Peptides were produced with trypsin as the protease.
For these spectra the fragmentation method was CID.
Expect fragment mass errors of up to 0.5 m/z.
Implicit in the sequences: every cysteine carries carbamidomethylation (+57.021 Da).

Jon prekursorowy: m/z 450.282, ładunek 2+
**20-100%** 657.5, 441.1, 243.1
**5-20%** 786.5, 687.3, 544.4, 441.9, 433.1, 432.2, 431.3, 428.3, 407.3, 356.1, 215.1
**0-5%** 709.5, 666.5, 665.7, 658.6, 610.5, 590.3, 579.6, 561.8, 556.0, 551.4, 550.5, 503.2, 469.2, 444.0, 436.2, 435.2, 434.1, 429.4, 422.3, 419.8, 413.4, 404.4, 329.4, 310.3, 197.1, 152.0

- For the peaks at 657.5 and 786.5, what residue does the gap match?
  The match is glutamate (E): gap 129.0, residue mass 129.0.

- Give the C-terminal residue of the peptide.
  K (lysine).

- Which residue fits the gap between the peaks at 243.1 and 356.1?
  They sit 113.0 apart, and that matches leucine or isoleucine (L/I) (residue mass 113.1).

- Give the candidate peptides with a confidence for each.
  LEIINGLK
Assignment confidence: 0.99

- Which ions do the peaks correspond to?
  * 431.3 = y4
* 544.4 = y5
* 657.5 = y6
* 786.5 = y7
* 243.1 = b2
* 356.1 = b3
* 215.1 = a2
* 441.1 = prec-H2O++
* 658.6 = y6 iso1